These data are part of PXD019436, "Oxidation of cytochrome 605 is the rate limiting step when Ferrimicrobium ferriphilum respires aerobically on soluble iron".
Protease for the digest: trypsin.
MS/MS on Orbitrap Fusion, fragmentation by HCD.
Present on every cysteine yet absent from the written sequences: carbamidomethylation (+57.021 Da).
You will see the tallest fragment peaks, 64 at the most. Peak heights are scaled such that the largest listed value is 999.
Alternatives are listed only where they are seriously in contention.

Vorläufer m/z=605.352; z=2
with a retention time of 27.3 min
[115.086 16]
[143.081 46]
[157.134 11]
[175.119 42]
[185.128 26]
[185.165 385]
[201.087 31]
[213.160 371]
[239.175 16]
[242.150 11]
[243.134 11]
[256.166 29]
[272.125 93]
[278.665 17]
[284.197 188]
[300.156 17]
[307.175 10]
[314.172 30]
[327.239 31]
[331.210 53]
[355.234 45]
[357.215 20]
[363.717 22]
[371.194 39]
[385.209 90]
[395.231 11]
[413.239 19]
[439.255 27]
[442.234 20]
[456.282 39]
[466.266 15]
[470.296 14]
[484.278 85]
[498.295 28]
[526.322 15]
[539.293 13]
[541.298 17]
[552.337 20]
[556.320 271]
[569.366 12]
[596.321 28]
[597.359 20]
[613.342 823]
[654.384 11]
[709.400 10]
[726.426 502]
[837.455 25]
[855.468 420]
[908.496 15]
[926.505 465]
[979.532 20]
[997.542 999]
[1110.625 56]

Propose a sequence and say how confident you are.
VLAAELGPQGVR (firm)

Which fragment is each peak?
y10	997.542
y6	613.342
y7	726.426
y9	926.505
y8	855.468
a2	185.165
b2	213.160
y5	556.320
b3	284.197
int(AAE)	272.125
int(LAAE)	385.209
b5	484.278
y11	1110.625
y3	331.210
int(AA)	143.081
b4	355.234
y1	175.119
int(AELG)	371.194
a5	456.282
a4	327.239
int(AE)	201.087
int(AEL)	314.172
int(LAA)	256.166
y6-NH3	596.321
int(LA)	185.128
y8-H2O	837.455
y7++	363.717
b6	597.359
y10-H2O	979.532
int(ELG)	300.156
int(AA-CO)	115.086
y9-H2O	908.496
b5-H2O	466.266
y5-NH3	539.293
a6	569.366
int(EL)	243.134
b7	654.384
int(LA-CO)	157.134
y7-NH3	709.400
y6++	307.175

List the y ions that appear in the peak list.
y1, y3, y5, y6, y7, y8, y9, y10 and y11.

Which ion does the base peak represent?
The identity of the m/z 997.542 peak is y10: the last 10 residues (AAELGPQGVR), charge 1+.

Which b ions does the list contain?
b2, b3, b4, b5, b6 and b7.

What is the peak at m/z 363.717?
The ion observed at m/z 363.717 is y7++. It represents the last 7 residues (LGPQGVR), charge 2+.